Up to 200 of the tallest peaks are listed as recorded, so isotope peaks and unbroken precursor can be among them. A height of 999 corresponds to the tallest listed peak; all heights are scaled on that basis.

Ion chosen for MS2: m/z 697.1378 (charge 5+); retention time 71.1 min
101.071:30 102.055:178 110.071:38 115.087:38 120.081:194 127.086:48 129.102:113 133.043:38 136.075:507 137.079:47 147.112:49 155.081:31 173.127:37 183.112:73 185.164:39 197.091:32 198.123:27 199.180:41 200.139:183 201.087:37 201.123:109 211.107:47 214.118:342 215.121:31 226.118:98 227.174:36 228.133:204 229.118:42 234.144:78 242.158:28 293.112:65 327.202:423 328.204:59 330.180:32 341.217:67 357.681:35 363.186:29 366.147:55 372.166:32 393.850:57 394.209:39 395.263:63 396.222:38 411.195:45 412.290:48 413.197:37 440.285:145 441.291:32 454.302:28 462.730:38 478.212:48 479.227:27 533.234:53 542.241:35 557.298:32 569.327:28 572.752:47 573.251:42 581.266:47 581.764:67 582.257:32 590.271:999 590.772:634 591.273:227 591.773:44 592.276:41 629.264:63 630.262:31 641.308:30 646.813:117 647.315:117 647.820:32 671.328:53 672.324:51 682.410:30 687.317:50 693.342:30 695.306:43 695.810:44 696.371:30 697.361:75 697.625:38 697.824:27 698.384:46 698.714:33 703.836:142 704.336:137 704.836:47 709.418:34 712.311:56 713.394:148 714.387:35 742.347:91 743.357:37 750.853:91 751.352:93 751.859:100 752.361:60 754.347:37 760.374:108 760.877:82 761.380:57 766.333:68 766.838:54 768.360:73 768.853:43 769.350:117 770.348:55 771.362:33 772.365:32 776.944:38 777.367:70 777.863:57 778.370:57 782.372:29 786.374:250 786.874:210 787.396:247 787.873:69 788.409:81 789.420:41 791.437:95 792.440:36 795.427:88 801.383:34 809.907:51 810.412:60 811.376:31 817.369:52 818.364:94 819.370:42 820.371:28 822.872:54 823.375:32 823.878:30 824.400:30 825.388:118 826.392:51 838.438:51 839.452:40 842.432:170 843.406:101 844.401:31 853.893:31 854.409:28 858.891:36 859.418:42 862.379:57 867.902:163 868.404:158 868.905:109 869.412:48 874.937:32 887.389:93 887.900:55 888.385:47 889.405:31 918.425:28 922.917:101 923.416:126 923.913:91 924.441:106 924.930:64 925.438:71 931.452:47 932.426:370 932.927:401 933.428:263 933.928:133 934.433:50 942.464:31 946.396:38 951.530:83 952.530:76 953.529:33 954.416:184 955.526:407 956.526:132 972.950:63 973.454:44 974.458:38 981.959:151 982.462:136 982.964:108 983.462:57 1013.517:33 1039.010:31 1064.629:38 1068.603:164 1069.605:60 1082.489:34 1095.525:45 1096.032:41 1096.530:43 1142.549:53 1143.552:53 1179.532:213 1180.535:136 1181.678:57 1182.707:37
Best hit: EVEKKPPMMSIDDAYEVLNLPQGQGPHDESK
ID confidence: very strong
Could also be: none
Intensity explained: 61%
Bonds covered: 18 of 30
Protein: DnaJ homolog subfamily C member 13 (DNAJC13, O75165)
Measured neutral mass: 3480.653 Da
Peak assignments: 147.112 (y1), 234.144 (y2), 363.186 (y3), 478.212 (y4), 769.350 (y7), 954.416 (y9), 1082.489 (y10), 1179.532 (y11), 590.271 (y11++), 393.850 (y11+++), 646.813 (y12++), 703.836 (y13++), 760.374 (y14++), 809.907 (y15++), 671.328 (y30^5), 229.118 (b2), 693.342 (b12++), 750.853 (b13++), 786.374 (b14++), 867.902 (b15++), 932.426 (b16++), 981.959 (b17++), 1095.525 (b19++), 843.406 (b22+++), 129.102 (y1-H2O), 533.234 (y10-NH3++), 581.266 (y11-H2O++), 581.764 (y11-NH3++), 751.859 (y14-NH3++), 211.107 (b2-H2O), 396.222 (b7-NH3++), 742.347 (b13-NH3++), 777.367 (b14-H2O++), 858.891 (b15-H2O++), 923.416 (b16-H2O++), 972.950 (b17-H2O++), 1143.552 (b20-NH3++), 102.055 (a1), 201.123 (a2), 127.086 (internal-GP-CO), 155.081 (internal-GP), 198.123 (internal-PQ-CO), 200.139 (internal-LN-CO), 226.118 (internal-PQ), 228.133 (internal-LN), 293.112 (internal-YE), 327.202 (internal-VLN), 341.217 (internal-LNL), 411.195 (internal-PQGQ), 440.285 (internal-VLNL), 101.071 (imm. Q), 110.071 (imm. H), 136.075 (imm. Y), 137.079 (imm. Y 13C), 328.204 (internal-VLN 13C), 441.291 (internal-VLNL 13C), 590.772 (y11++ 13C), 591.273 (y11++ 13C2), 591.773 (y11++ 13C3), 647.315 (y12++ 13C), 647.820 (y12++ 13C2), 704.336 (y13++ 13C), 704.836 (y13++ 13C2), 751.352 (b13++ 13C), 752.361 (y14-NH3++ 13C), 760.877 (y14++ 13C), 761.380 (y14++ 13C2), 770.348 (y7 13C), 777.863 (b14-H2O++ 13C), 778.370 (b14-H2O++ 13C2), 786.874 (b14++ 13C), 810.412 (y15++ 13C), 868.404 (b15++ 13C), 868.905 (b15++ 13C2), 869.412 (b15++ 13C3), 923.913 (b16-H2O++ 13C), 932.927 (b16++ 13C), 933.428 (b16++ 13C2), 933.928 (b16++ 13C3), 973.454 (b17-H2O++ 13C), 982.462 (b17++ 13C), 982.964 (b17++ 13C2), 983.462 (b17++ 13C3), 1096.032 (b19++ 13C), 1096.530 (b19++ 13C2), 1180.535 (y11 13C)

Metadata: The biological source of the sample is Homo sapiens. For digestion, trypsin was used. Fragmentation: HCD.